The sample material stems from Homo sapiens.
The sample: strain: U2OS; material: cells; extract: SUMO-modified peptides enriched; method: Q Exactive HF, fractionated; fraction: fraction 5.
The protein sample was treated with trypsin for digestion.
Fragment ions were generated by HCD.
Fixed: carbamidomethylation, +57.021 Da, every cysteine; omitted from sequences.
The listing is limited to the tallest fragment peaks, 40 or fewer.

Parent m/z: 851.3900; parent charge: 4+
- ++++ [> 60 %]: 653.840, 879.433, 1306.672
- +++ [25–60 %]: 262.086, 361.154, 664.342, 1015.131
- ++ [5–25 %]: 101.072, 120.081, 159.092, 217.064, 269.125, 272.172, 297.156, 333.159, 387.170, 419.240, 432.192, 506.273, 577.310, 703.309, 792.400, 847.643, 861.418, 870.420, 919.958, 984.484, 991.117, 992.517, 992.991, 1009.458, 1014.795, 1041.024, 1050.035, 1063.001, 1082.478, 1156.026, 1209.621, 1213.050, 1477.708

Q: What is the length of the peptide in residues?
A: Number of residues: 31.

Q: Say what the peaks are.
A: y8 = 879.433 | b3 = 361.154 | b2 = 262.086 | y6 = 664.342 | y28(3+) 13C = 1015.131 | y7 = 792.400 | y5 = 577.310 | y9 = 992.517 | imm. F = 120.081 | y4 = 506.273 | b4 = 432.192 | y28(3+) = 1014.795 | y22(2+) = 1213.050 | b3-CH4SO = 297.156 | imm. Q = 101.072 | y13 = 1477.708 | b7 = 703.309 | a3 = 333.159 | y19(2+) = 1063.001 | y21(2+) = 1156.026 | imm. W = 159.092 | y27(3+) = 991.117 | y3 = 419.240 | y8-H2O = 861.418 | y2 = 272.172

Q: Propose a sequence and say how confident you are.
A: M[Oxidation]NVAGDVFQNGESATHHNPDSWISQSASFPR (high, 99%)

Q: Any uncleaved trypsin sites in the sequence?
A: Missed cleavages: none.

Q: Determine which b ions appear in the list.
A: b2, b3, b4 and b7.

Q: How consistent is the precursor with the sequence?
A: The calculated value is m/z 851.3853, and the resulting error is +5.6 ppm.